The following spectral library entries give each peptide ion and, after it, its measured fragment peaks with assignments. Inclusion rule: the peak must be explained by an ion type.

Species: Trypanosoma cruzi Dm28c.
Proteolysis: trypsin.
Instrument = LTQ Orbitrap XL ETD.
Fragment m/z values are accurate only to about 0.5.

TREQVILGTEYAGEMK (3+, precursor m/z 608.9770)
```text
mz: 364.3, ab: 29, label: b6^2+
mz: 407.1, ab: 29, label: y3
mz: 464.3, ab: 65, label: y4
mz: 465.3, ab: 26, label: y4 iso1
mz: 493.3, ab: 28, label: y9^2+
mz: 500.0, ab: 26, label: b9^2+
mz: 515.4, ab: 19, label: b4
mz: 535.3, ab: 38, label: y5
mz: 564.5, ab: 48, label: b10^2+
mz: 614.4, ab: 62, label: b5
mz: 615.4, ab: 28, label: b5 iso1
mz: 698.3, ab: 58, label: y6
mz: 699.4, ab: 30, label: y6 iso1
mz: 727.3, ab: 100, label: b6
mz: 728.4, ab: 42, label: b6 iso1
mz: 774.6, ab: 25, label: b14^2+
mz: 827.4, ab: 18, label: y7
mz: 840.3, ab: 70, label: b15^2+ or b7
mz: 985.5, ab: 26, label: y9
```
Reliability: 99%

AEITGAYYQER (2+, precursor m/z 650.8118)
```text
mz: 314.1, ab: 12, label: b3
mz: 387.2, ab: 3, label: a4
mz: 397.3, ab: 6, label: b4-H2O
mz: 415.2, ab: 18, label: b4
mz: 432.2, ab: 19, label: y3
mz: 454.3, ab: 9, label: b5-H2O
mz: 472.3, ab: 9, label: b5
mz: 494.4, ab: 10, label: y8^2+
mz: 515.3, ab: 7, label: a6
mz: 541.9, ab: 25, label: y9-H2O^2+
mz: 543.2, ab: 22, label: b6
mz: 544.3, ab: 3, label: b6 iso1
mz: 550.9, ab: 59, label: y9^2+
mz: 595.3, ab: 61, label: y4
mz: 596.4, ab: 15, label: y4 iso1
mz: 688.4, ab: 12, label: b7-H2O
mz: 706.3, ab: 22, label: b7
mz: 707.3, ab: 5, label: b7 iso1
mz: 758.3, ab: 100, label: y5
mz: 759.3, ab: 28, label: y5 iso1
mz: 829.3, ab: 27, label: y6
mz: 830.5, ab: 12, label: y6 iso1
mz: 869.3, ab: 12, label: b8
mz: 886.4, ab: 97, label: y7
mz: 887.4, ab: 31, label: y7 iso1
mz: 987.4, ab: 68, label: y8
mz: 988.5, ab: 27, label: y8 iso1
mz: 997.4, ab: 10, label: b9
mz: 998.5, ab: 3, label: b9 iso1
mz: 1100.5, ab: 9, label: y9
mz: 1101.4, ab: 6, label: y9 iso1
mz: 1126.6, ab: 5, label: b10
```
Reliability: 99%